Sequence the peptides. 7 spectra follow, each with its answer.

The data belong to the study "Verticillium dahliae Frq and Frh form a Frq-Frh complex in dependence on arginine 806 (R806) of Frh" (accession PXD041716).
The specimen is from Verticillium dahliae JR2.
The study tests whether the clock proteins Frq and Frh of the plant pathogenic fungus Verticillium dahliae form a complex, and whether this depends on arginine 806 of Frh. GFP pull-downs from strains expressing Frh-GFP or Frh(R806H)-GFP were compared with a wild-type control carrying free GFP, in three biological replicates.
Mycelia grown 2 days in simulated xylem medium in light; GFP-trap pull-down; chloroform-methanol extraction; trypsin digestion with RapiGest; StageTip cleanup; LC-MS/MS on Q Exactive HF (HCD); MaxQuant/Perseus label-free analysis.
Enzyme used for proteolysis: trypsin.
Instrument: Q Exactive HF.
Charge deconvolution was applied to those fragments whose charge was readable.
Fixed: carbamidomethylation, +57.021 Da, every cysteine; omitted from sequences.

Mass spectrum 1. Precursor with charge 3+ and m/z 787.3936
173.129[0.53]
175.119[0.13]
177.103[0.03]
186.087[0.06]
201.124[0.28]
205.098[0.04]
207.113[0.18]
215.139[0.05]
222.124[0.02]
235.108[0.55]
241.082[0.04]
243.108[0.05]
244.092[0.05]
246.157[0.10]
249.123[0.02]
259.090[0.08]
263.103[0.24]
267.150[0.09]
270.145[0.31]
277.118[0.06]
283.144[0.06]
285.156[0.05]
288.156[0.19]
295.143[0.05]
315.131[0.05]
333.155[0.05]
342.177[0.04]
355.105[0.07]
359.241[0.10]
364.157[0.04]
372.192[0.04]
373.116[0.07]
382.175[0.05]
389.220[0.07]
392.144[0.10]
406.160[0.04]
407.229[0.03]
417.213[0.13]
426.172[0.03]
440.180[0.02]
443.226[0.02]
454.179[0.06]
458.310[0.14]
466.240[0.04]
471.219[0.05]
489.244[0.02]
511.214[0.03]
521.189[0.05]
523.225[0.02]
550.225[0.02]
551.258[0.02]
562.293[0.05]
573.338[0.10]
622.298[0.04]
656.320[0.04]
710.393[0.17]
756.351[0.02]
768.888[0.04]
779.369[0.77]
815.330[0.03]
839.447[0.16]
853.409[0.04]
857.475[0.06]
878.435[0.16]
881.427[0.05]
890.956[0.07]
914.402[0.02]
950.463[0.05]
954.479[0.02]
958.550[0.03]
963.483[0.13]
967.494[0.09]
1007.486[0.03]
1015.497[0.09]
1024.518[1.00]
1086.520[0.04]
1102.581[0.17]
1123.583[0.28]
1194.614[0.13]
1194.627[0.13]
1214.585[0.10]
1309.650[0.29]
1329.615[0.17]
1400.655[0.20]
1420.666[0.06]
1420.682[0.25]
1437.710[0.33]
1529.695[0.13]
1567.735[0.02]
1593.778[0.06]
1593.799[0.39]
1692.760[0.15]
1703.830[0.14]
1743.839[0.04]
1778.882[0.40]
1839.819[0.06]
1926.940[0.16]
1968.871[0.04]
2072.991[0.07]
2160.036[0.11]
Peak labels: 175.119 [y_1]; 246.157 [y_2]; 359.241 [y_3]; 458.310 [y_4]; 573.338 [y_5]; 710.393 [y_6]; 839.447 [y_7]; 967.494 [y_8]; 1024.518 [y_9]; 1123.583 [y_10]; 562.293 [y_10²⁺]; 1194.627 [y_11]; 1309.650 [y_12]; 1437.710 [y_13]; 768.888 [y_14²⁺]; 1593.799 [y_15]; 1778.882 [y_17]; 963.483 [y_18²⁺]; 2072.991 [y_19]; 2160.036 [y_20]; 201.124 [b_2]; 288.156 [b_3]; 950.463 [y_8-NH3]; 1007.486 [y_9-NH3]; 1420.682 [y_13-NH3]; 1703.830 [y_16-H2O]; 881.427 [y_17-NH3²⁺]; 954.479 [y_18-H2O²⁺]; 270.145 [b_3-H2O]; 417.213 [b_4-H2O]; 173.129 [a_2]; 177.103 [internal FG-CO]; 186.087 [internal GQ]; 205.098 [internal FG]; 207.113 [internal SF-CO]; 235.108 [internal SF]; 243.108 [internal GQG]; 244.092 [internal QD]; 267.150 [internal FF-CO]; 285.156 [internal QGV]; 295.143 [internal FF]; 315.131 [internal QDA]; 333.155 [internal FGQ]; 342.177 [internal GQGV]; 382.175 [internal SFF]
First choice: SLSFFGQGVQDAVGQEHDVIAR (99%)

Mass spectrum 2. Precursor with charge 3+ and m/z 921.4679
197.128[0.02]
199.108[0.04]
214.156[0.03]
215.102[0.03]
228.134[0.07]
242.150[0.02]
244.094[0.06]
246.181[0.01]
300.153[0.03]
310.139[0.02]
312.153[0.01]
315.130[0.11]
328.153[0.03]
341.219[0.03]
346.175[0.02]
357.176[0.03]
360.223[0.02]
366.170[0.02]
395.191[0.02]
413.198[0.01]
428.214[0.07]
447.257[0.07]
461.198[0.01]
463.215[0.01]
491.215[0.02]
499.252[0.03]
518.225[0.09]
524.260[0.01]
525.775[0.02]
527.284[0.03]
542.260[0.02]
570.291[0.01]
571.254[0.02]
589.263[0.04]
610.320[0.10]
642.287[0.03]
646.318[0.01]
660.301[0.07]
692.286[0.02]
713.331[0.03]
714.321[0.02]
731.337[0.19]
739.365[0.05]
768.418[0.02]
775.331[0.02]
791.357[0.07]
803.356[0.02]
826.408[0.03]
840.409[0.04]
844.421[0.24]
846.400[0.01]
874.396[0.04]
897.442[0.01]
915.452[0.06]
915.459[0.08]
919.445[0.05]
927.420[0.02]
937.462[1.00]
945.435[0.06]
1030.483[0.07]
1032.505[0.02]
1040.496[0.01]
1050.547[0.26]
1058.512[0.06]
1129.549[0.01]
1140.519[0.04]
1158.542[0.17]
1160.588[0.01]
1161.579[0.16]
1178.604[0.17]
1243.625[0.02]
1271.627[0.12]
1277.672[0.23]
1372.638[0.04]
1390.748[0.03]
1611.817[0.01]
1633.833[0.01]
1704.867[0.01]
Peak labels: 246.181 [y_2]; 360.223 [y_3]; 447.257 [y_4]; 610.320 [y_5]; 739.365 [y_6]; 840.409 [y_7]; 937.462 [y_8]; 1050.547 [y_9]; 525.775 [y_9²⁺]; 1178.604 [y_10]; 1277.672 [y_11]; 1390.748 [y_12]; 1633.833 [y_14]; 1704.867 [y_15]; 215.102 [b_2]; 312.153 [b_3]; 413.198 [b_4]; 803.356 [b_8]; 874.396 [b_9]; 945.435 [b_10]; 1058.512 [b_11]; 1129.549 [b_12]; 1372.638 [b_14]; 919.445 [y_8-H2O]; 1160.588 [y_10-H2O]; 1161.579 [y_10-NH3]; 844.421 [y_15-NH3²⁺]; 395.191 [b_4-H2O]; 542.260 [b_5-H2O]; 927.420 [b_10-H2O]; 1040.496 [b_11-H2O]; 846.400 [a_9]; 915.459 [p-H2O³⁺]; 197.128 [internal VP]; 199.108 [internal PT]; 214.156 [internal QI-CO]; 228.134 [internal VQ]; 242.150 [internal QI]; 244.094 [internal DQ]; 300.153 [internal IAD]; 315.130 [internal ADQ]; 341.219 [internal QIV]; 346.175 [internal PTF]; 357.176 [internal DQI]; 428.214 [internal IADQ]; 491.215 [internal PTEY]; 518.225 [internal PTFGD]; 589.263 [internal PTFGDA]; 692.286 [internal PTEYSN]
First choice: DVPTFGDAAAIADQIVQLPTEYSNVK (99%)

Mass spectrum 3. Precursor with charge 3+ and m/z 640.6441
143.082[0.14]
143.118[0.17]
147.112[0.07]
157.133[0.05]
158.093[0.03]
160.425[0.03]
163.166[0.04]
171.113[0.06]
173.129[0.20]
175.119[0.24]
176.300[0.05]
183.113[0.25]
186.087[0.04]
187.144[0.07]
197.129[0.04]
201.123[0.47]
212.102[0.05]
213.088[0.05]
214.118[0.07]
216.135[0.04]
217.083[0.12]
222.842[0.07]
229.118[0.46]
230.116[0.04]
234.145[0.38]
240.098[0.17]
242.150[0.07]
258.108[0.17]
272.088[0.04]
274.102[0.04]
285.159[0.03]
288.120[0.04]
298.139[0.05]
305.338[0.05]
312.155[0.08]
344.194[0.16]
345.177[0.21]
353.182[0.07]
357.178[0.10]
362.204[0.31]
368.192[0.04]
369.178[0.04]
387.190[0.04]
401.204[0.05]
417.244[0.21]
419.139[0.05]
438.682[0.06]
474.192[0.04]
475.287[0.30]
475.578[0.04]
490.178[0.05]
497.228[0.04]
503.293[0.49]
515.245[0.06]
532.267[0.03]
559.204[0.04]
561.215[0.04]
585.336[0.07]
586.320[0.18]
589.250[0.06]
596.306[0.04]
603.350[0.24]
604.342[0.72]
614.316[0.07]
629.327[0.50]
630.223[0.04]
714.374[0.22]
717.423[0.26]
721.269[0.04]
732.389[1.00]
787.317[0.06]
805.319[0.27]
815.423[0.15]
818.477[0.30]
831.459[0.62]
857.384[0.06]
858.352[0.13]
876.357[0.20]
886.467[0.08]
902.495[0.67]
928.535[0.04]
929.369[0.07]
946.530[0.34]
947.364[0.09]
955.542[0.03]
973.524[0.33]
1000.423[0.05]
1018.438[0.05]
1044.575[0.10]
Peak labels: 147.112 [y_1]; 234.145 [y_2]; 362.204 [y_3]; 475.287 [y_4]; 603.350 [y_5]; 732.389 [y_6]; 831.459 [y_7]; 902.495 [y_8]; 973.524 [y_9]; 1044.575 [y_10]; 229.118 [b_2]; 387.190 [b_4]; 589.250 [b_6]; 805.319 [b_8]; 876.357 [b_9]; 1018.438 [b_11]; 216.135 [y_2-H2O]; 344.194 [y_3-H2O]; 345.177 [y_3-NH3]; 585.336 [y_5-H2O]; 586.320 [y_5-NH3]; 714.374 [y_6-H2O]; 298.139 [b_3-H2O]; 369.178 [b_4-H2O]; 787.317 [b_8-H2O]; 858.352 [b_9-H2O]; 1000.423 [b_11-H2O]; 201.123 [a_2]; 143.082 [internal AA]; 143.118 [internal AV-CO]; 171.113 [internal AV]; 214.118 [internal AAA]; 217.083 [internal DT]; 230.116 [internal EQ-CO]; 240.098 [internal EQ-H2O]; 242.150 [internal QL]; 258.108 [internal EQ]; 274.102 [internal DSA]; 285.159 [internal AAAA]; 288.120 [internal TDA]; 357.178 [internal VEQ]; 419.139 [internal SDTD]
First choice: IDSASDTDAAAAVEQLQSK (99%)

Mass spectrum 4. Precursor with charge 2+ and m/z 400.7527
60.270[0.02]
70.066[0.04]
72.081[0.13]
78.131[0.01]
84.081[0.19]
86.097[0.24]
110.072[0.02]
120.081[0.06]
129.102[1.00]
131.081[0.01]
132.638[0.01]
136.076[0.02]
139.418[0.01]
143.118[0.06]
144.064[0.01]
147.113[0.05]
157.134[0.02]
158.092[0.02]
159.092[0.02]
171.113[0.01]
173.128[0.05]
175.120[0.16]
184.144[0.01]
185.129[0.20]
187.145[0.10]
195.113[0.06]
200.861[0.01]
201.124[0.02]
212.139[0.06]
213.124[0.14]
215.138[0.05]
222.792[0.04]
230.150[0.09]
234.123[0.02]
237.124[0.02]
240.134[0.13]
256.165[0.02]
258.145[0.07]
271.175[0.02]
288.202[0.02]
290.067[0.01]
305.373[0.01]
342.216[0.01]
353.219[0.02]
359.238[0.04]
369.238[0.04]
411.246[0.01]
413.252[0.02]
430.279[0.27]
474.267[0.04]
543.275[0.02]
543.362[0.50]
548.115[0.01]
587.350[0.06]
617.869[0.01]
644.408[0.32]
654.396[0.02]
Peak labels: 175.120 [y_1]; 288.202 [y_2]; 359.238 [y_3]; 430.279 [y_4]; 543.362 [y_5]; 258.145 [b_2]; 158.092 [y_1-NH3]; 271.175 [y_2-NH3]; 342.216 [y_3-NH3]; 413.252 [y_4-NH3]; 240.134 [b_2-H2O]; 353.219 [b_3-H2O]; 213.124 [b_4-NH3²⁺]; 230.150 [a_2]; 256.165 [internal IAA]; 84.081 [imm(K-NH3)]; 86.097 [imm(L/I)]
First choice: EKIAALR (85%); something else (15%)

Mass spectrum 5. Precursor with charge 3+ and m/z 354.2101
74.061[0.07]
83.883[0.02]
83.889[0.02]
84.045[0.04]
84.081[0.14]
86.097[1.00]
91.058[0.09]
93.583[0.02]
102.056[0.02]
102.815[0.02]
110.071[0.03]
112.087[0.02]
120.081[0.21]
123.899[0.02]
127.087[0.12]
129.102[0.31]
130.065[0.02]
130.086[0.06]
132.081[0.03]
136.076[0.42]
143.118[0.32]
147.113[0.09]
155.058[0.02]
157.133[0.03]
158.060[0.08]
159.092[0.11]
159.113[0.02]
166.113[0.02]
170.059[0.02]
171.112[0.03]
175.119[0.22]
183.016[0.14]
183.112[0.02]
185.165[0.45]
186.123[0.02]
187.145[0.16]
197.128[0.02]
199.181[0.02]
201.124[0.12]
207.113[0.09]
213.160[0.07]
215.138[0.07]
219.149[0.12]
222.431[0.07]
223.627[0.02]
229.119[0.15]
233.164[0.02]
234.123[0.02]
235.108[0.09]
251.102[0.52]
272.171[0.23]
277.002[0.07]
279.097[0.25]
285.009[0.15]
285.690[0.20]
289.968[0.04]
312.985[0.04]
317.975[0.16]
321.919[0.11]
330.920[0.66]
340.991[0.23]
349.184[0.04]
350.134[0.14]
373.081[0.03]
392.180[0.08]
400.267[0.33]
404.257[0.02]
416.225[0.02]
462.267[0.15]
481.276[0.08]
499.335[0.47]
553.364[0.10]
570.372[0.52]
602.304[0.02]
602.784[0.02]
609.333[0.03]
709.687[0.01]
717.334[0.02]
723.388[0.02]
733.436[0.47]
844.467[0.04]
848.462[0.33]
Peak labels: 175.119 [y_1]; 272.171 [y_2]; 400.267 [y_3]; 499.335 [y_4]; 570.372 [y_5]; 285.690 [y_5²⁺]; 733.436 [y_6]; 848.462 [y_7]; 481.276 [y_8²⁺]; 213.160 [b_2]; 416.225 [y_7-NH3²⁺]; 185.165 [a_2]; 143.118 [internal AV-CO]; 171.112 [internal AV]; 201.124 [internal ID-CO]; 207.113 [internal YA-CO]; 229.119 [internal ID]; 235.108 [internal YA]; 251.102 [internal DY-CO]; 279.097 [internal DY]; 350.134 [internal DYA]; 392.180 [internal IDY]; 84.081 [imm(K-NH3)]; 86.097 [imm(L/I)]; 112.087 [imm(R-NH3)]; 136.076 [imm(Y)]
First choice: VIDYAVKPR (99%)

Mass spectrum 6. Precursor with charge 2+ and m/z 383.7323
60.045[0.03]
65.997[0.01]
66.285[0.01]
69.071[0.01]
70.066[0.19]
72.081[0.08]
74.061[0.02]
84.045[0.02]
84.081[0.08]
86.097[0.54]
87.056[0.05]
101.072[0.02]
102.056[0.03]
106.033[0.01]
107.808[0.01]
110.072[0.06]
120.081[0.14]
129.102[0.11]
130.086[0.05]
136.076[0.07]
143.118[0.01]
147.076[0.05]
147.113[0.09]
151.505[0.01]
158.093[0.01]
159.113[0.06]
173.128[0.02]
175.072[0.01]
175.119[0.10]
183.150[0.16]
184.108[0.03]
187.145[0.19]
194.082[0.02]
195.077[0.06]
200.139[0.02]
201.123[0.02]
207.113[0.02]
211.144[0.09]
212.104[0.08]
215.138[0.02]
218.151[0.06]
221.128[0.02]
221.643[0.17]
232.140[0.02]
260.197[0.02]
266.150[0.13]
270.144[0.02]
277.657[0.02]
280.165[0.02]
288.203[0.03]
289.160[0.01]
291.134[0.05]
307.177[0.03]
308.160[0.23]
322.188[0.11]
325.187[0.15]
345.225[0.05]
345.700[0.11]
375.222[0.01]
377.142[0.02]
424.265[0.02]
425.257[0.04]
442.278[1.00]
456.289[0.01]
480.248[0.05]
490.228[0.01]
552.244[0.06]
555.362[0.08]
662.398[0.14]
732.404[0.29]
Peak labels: 175.119 [y_1]; 232.140 [y_2]; 345.225 [y_3]; 442.278 [y_4]; 221.643 [y_4²⁺]; 555.362 [y_5]; 212.104 [b_2]; 325.187 [b_3]; 158.093 [y_1-NH3]; 424.265 [y_4-H2O]; 195.077 [b_2-NH3]; 307.177 [b_3-H2O]; 308.160 [b_3-NH3]; 87.056 [a_1]; 184.108 [a_2]; 375.222 [p-NH3²⁺]; 183.150 [internal PI-CO]; 211.144 [internal PI]; 70.066 [imm(P)]; 86.097 [imm(L/I)]
First choice: NPIPLGR (98%)

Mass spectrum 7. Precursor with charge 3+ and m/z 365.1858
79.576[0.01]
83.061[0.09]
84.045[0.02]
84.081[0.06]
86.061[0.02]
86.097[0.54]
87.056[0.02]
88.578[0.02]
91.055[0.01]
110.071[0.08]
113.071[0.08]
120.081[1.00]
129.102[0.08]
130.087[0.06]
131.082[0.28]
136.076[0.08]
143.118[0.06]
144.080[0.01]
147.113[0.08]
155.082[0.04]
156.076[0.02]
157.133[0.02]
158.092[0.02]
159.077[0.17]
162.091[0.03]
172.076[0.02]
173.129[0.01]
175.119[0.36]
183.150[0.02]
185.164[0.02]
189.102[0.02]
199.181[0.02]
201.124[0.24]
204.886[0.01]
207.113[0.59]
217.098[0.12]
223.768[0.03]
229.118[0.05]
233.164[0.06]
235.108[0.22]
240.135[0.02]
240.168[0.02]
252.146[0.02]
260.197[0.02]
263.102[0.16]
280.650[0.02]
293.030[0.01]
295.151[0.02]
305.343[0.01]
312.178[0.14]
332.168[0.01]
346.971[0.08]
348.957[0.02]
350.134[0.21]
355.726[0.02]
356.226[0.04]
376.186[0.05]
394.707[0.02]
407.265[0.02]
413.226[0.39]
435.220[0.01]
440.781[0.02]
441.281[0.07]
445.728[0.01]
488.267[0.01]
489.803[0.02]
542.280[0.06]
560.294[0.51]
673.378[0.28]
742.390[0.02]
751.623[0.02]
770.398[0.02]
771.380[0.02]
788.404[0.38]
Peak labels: 175.119 [y_1]; 312.178 [y_2]; 413.226 [y_3]; 560.294 [y_4]; 280.650 [y_4²⁺]; 673.378 [y_5]; 788.404 [y_6]; 394.707 [y_6²⁺]; 159.077 [b_2]; 158.092 [y_1-NH3]; 295.151 [y_2-NH3]; 542.280 [y_4-H2O]; 770.398 [y_6-H2O]; 771.380 [y_6-NH3]; 131.082 [a_2]; 201.124 [internal DL-CO]; 207.113 [internal SF-CO]; 217.098 [internal SF-H2O]; 229.118 [internal DL]; 235.108 [internal SF]; 263.102 [internal FD]; 350.134 [internal SFD]; 376.186 [internal FDL]; 86.097 [imm(L/I)]; 110.071 [imm(H)]; 120.081 [imm(F)]
First choice: ASFDLFTHR (99%)